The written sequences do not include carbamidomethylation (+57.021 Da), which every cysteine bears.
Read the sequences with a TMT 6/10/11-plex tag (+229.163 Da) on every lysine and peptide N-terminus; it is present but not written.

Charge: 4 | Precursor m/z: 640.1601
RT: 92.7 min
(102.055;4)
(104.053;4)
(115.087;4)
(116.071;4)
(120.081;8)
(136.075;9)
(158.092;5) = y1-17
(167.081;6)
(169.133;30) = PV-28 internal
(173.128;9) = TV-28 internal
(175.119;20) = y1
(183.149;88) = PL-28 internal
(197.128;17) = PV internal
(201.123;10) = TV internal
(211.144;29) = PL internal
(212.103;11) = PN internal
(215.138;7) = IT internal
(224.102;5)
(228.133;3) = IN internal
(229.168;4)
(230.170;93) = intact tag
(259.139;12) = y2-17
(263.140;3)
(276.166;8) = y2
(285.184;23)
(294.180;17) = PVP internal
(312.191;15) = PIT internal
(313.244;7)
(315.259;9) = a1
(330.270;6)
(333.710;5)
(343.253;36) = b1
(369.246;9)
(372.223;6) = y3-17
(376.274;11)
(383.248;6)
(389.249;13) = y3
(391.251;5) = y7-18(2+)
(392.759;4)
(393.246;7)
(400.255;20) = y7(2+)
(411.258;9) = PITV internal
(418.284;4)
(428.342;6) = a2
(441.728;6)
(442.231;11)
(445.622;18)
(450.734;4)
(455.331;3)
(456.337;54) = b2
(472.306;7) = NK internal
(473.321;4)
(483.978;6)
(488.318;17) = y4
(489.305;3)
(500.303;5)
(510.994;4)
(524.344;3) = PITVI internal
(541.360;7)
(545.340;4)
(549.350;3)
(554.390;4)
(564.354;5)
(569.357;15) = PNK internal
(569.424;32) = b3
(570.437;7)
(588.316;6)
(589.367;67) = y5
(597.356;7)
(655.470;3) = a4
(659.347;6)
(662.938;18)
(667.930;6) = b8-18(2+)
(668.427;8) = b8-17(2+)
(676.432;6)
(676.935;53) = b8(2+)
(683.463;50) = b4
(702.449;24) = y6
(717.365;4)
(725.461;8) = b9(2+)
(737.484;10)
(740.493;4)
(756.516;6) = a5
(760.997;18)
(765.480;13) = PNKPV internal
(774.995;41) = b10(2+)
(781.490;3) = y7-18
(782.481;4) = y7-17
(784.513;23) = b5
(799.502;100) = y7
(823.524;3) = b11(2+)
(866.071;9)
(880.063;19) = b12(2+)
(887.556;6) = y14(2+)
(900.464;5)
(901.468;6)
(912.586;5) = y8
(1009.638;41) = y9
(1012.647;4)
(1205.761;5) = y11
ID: LIINTPNKPVPLPITVITR
Probability: 0.99
Mods: only the fixed ones | Precursor mass error: -0.9 ppm | Share of listed intensity explained: 77% | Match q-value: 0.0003 | Stretches of unproven order: P6-K8

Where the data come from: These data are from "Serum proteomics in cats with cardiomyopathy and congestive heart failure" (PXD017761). Biological source: Felis catus. Experimental condition: material: serum. The sample was digested using trypsin. What were the spectra measured on? Q Exactive.